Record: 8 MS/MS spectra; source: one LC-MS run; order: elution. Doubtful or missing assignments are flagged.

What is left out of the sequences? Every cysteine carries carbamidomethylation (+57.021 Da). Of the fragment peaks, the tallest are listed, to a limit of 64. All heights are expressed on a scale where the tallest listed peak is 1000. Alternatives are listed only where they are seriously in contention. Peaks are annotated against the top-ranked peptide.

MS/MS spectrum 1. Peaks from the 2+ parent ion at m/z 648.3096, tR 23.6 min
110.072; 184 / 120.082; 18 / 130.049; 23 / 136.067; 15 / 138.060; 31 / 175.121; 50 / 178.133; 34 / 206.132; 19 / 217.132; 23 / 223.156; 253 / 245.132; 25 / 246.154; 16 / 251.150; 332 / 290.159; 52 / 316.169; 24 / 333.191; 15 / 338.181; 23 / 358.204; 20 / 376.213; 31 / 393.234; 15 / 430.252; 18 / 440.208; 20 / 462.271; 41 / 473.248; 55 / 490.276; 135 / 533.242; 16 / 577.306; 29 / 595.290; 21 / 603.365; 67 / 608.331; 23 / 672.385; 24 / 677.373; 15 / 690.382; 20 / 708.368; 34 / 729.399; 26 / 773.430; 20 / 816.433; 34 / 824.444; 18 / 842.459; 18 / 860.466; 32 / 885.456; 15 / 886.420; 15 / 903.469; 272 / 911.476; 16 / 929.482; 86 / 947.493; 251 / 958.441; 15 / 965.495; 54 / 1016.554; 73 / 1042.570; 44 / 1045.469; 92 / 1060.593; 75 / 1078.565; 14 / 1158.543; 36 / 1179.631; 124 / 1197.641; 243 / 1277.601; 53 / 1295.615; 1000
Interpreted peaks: 175.121 [y1 +R], 246.154 [y2 +A], 490.276 [y4 +PF], 603.365 [y5 +L], 958.441 [y8 +STS[Phospho]], 1045.469 [y9 +S], 1158.543 [y10 +L], 251.150 [b2 +HL], 338.181 [b3 +S], 473.248 [y4-NH3], 672.385 [y6-H3PO4], 773.430 [y7-H3PO4], 860.466 [y8-H3PO4], 947.493 [y9-H3PO4], 1060.593 [y10-H3PO4], 595.290 [b6-H3PO4], 708.368 [b7-H3PO4], 223.156 [a2], 1295.615 [precursor], 110.072 [imm(H)], 120.082 [imm(F)]
Rank 1: HLSSTS[Phospho]LPFAR
ID confidence: about even
Runners-up: HLSST[Phospho]SLPFAR [less likely]; HLSS[Phospho]TSLPFAR [less likely]
Precursor neutral mass: 1294.605 Da

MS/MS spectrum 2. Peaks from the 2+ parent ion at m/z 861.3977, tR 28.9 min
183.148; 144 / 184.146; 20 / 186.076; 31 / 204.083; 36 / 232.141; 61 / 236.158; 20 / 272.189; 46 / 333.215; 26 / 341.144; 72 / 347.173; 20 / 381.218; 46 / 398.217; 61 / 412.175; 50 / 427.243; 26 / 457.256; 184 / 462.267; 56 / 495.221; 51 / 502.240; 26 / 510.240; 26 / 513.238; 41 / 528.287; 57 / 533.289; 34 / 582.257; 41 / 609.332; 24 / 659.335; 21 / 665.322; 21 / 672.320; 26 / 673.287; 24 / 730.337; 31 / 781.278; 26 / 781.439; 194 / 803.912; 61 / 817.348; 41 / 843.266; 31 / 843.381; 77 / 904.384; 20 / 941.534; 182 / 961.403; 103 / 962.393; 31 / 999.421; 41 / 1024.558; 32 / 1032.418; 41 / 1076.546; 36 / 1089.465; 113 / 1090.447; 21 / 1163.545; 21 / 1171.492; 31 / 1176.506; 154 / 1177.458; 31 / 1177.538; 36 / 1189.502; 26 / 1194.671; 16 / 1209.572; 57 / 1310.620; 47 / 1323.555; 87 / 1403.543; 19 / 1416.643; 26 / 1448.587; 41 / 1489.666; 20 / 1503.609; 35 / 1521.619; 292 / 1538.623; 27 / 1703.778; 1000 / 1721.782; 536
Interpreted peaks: 333.215 [y3 +VSK], 533.289 [y5 +AE], 941.534 [y9], 1209.572 [y11 +ST[Phospho]], 1310.620 [y12 +T], 341.144 [b4], 412.175 [b5 +A], 513.238 [b6 +T], 781.278 [b8 +ST[Phospho]], 1189.502 [b12], 462.267 [y9-H2O++], 1024.558 [y10-H3PO4], 495.221 [b6-H2O], 582.257 [b7-H2O], 1171.492 [b12-H2O]
Rank 1: [Gln->pyro-Glu]-QGTAATST[Phospho]PPTIAEVSK
ID confidence: more likely than not
Runners-up: [Gln->pyro-Glu]-QGTAATS[Phospho]TPPTIAEVSK [less likely]
Precursor neutral mass: 1720.781 Da

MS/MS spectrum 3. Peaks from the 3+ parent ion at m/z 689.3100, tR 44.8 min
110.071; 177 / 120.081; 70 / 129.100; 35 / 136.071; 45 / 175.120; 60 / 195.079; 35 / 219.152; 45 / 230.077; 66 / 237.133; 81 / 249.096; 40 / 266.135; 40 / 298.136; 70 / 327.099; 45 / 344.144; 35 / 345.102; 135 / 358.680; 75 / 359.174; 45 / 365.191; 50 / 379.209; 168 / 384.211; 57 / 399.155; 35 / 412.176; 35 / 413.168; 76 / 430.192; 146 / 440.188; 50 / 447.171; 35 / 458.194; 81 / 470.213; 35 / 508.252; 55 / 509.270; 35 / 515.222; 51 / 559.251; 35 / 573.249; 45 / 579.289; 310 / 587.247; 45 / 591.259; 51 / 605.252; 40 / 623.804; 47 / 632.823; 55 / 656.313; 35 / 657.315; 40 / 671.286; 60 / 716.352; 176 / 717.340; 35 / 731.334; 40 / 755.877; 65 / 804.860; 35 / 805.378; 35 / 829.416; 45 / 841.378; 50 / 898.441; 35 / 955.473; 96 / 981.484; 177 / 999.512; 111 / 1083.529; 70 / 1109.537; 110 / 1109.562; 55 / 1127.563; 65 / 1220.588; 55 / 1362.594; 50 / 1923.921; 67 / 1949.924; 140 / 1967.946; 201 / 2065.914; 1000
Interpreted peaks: 175.120 [y1 +R], 379.209 [y3 +GF], 508.252 [y4 +E], 579.289 [y5 +A], 716.352 [y6 +H], 358.680 [y6++], 829.416 [y7 +I], 1362.594 [y11], 731.334 [y12++ +V], 804.860 [y13++ +F], 230.077 [b3 +GGD], 345.102 [b4 +D], 458.194 [b5 +L], 605.252 [b6 +F], 841.378 [b8 +VH], 898.441 [y8-H3PO4], 999.512 [y9-H3PO4], 1127.563 [y10-H3PO4], 632.823 [y11-H3PO4++], 755.877 [y13-H3PO4++], 327.099 [b4-H2O], 587.247 [b6-H2O], 430.192 [a5], 2065.914 [precursor], 344.144 [internal DDL], 365.191 [internal VHQ], 110.071 [imm(H)], 120.081 [imm(F)]
Rank 1: GGDDLFVHQTS[Phospho]IHAEGFR
ID confidence: more likely than not
Runners-up: GGDDLFVHQT[Phospho]SIHAEGFR [less likely]
Precursor neutral mass: 2064.908 Da

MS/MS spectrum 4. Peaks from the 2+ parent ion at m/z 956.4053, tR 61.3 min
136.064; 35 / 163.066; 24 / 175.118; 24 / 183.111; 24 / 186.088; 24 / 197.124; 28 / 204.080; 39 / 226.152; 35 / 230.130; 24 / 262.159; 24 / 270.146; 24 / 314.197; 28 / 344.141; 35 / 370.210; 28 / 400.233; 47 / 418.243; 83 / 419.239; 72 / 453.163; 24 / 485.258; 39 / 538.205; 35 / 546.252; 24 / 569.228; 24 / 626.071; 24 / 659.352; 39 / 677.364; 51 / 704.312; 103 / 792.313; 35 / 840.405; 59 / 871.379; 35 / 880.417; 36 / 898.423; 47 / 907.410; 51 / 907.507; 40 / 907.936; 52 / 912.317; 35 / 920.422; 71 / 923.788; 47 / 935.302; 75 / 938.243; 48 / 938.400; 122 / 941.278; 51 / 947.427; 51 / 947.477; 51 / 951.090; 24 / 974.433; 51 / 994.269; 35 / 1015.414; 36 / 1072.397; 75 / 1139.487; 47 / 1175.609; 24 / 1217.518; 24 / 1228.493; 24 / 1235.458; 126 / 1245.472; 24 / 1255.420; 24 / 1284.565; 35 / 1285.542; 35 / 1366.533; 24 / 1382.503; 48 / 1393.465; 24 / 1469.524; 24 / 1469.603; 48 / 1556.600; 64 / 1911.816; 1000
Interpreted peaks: 175.118 [y1 +R], 704.312 [y6], 1072.397 [y10], 1235.458 [y11 +Y], 1382.503 [y12 +F], 1556.600 [y14 +SS], 677.364 [b6], 840.405 [b7 +Y], 974.433 [y10-H3PO4], 1284.565 [y12-H3PO4], 659.352 [b6-H2O], 907.410 [precursor-H3PO4++]
Rank 1: ELLSSFYGSGS[Phospho]PESESR
ID confidence: more likely than not
Runners-up: ELLSSFYGS[Phospho]GSPESESR [less likely]
Precursor neutral mass: 1910.796 Da

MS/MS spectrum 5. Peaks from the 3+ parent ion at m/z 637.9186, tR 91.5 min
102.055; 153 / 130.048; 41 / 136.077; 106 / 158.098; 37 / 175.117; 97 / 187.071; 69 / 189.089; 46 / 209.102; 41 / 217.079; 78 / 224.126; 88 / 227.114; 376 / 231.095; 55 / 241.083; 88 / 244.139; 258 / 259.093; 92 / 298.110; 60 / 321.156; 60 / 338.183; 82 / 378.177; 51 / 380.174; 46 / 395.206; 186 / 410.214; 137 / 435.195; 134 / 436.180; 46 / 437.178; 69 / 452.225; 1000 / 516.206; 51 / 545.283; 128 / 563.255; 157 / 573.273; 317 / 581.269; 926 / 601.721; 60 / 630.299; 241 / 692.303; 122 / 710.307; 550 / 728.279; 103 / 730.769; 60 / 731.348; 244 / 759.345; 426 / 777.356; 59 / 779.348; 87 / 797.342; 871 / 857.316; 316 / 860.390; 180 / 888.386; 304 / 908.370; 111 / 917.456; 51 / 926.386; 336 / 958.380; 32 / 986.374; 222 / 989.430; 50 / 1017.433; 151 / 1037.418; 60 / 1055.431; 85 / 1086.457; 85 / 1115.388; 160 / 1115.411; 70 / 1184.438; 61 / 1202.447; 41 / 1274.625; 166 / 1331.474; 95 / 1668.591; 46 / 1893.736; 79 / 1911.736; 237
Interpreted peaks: 175.117 [y1 +R], 338.183 [y2 +Y], 395.206 [y3 +G], 452.225 [y4 +G], 581.269 [y5 +E], 710.307 [y6 +E], 797.342 [y7 +S], 926.386 [y8 +E], 1055.431 [y9 +E], 1668.591 [y14], 244.139 [b2 +SR], 728.279 [b6], 857.316 [b7 +E], 986.374 [b8 +E], 1115.411 [b9 +E], 1202.447 [b10 +S], 601.721 [b10++], 1331.474 [b11 +E], 730.769 [b12++ +E], 321.156 [y2-NH3], 378.177 [y3-NH3], 435.195 [y4-NH3], 563.255 [y5-H2O], 692.303 [y6-H2O], 908.370 [y8-H2O], 1037.418 [y9-H2O], 227.114 [b2-NH3], 410.214 [b4-H3PO4], 573.273 [b5-H3PO4], 630.299 [b6-H3PO4], 759.345 [b7-H3PO4], 380.174 [b7-H3PO4++], 888.386 [b8-H3PO4], 1017.433 [b9-H3PO4], 1184.438 [b10-H2O], 1911.736 [precursor], 187.071 [internal GE], 241.083 [internal EE-H2O], 259.093 [internal EE], 102.055 [imm(E)], 136.077 [imm(Y)]
Rank 1: SRPS[Phospho]YGEEESEEGGYR
ID confidence: almost certain
Runners-up: n/a
Theoretical neutral mass: 1910.7320 Da
Precursor neutral mass: 1910.734 Da
Order taken from the database: S1-R2, P3-G6

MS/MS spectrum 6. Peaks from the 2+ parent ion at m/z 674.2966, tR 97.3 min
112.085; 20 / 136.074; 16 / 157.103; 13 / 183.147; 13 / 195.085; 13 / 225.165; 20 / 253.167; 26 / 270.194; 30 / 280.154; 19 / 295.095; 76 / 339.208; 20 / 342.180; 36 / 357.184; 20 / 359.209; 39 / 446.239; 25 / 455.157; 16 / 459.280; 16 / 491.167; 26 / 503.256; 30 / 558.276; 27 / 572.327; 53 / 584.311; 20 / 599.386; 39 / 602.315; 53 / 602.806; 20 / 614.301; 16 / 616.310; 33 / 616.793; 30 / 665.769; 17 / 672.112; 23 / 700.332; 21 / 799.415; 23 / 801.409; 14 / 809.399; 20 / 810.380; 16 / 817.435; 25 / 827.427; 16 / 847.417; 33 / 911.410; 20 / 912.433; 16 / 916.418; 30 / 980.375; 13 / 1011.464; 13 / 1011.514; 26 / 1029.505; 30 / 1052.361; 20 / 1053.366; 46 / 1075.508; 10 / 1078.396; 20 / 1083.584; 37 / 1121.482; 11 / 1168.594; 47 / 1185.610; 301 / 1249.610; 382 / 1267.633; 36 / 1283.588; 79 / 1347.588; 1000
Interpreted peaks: 359.209 [y3 +PSR], 446.239 [y4 +S], 503.256 [y5 +G], 911.410 [y8 +FNM[Oxidation]], 1078.396 [y9 +S[Phospho]], 270.194 [b2 +RL], 342.180 [y3-NH3], 847.417 [y8-CH4SO], 253.167 [b2-NH3], 339.208 [b3-H3PO4], 1075.508 [b10-H3PO4], 1347.588 [precursor]
Rank 1: RLS[Phospho]FNM[Oxidation]GSPSR
ID confidence: highly likely
Runners-up: n/a
Theoretical neutral mass: 1346.5802 Da
Precursor neutral mass: 1346.579 Da
Order taken from the database: R1-L2, F4-M6, P9-R11

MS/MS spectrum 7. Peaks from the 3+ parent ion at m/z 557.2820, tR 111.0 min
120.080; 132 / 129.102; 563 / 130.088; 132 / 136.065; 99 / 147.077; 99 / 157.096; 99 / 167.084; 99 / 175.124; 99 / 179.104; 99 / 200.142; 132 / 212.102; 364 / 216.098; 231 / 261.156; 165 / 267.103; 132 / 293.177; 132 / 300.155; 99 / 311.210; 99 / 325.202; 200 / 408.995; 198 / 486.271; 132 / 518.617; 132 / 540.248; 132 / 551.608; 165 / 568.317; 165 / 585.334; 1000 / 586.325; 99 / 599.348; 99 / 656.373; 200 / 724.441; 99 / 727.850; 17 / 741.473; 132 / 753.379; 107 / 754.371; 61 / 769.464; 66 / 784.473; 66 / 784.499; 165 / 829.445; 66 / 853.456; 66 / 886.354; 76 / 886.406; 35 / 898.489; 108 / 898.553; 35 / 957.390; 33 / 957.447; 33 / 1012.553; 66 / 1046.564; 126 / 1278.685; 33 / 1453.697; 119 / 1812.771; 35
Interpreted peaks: 261.156 [y2 +NK], 585.334 [y5 +PNI], 293.177 [y5++], 784.473 [y7 +AK], 1046.564 [y9 +FD], 216.098 [b2 +NT], 886.354 [b7], 957.390 [b8 +A], 129.102 [y1-H2O], 130.088 [y1-NH3], 568.317 [y5-NH3], 551.608 [precursor-NH3+++], 120.080 [imm(F)]
Rank 1: NTS[Phospho]IKFDAKPNINK
ID confidence: highly likely
Runners-up: n/a
Theoretical neutral mass: 1668.8236 Da
Precursor neutral mass: 1668.824 Da
Order taken from the database: N1-T2, S3-K5, F6-D7, P10-I12, N13-K14

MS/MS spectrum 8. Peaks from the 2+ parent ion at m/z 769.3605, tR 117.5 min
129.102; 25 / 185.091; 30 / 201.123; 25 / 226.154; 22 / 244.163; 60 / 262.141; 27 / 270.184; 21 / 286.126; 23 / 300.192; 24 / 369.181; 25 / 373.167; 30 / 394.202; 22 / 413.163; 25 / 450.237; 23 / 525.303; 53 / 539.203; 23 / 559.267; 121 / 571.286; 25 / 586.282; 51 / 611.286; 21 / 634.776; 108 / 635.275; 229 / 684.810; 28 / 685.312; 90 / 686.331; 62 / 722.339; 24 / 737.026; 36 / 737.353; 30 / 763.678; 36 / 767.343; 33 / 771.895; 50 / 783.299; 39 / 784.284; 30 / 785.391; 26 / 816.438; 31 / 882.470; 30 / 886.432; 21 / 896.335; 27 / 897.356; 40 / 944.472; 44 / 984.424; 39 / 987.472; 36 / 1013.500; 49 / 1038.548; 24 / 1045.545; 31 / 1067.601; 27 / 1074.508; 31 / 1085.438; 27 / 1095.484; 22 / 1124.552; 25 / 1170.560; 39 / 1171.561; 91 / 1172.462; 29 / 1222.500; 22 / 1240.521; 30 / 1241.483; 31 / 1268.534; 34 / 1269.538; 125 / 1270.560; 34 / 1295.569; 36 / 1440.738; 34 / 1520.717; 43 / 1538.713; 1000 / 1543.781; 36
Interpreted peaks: 262.141 [y2 +DK], 559.267 [y5 +PAE], 783.299 [y7 +GS[Phospho]], 1268.534 [y12], 634.776 [y12++], 270.184 [b3 +LGV], 129.102 [y1-H2O], 373.167 [y3-H2O], 685.312 [y7-H3PO4], 1170.560 [y12-H3PO4]
Rank 1: LGVPSTTVGS[Phospho]PAEDK
ID confidence: highly likely
Runners-up: n/a
Theoretical neutral mass: 1536.7073 Da
Precursor neutral mass: 1536.706 Da
Order taken from the database: L1-V3, P4-V8, G9-S10, P11-E13, D14-K15

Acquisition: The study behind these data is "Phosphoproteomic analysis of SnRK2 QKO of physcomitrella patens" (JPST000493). Conditions of this sample: organism: Physcomitrella patens. Digestion was done with trypsin. Instrument of acquisition: TripleTOF 5600.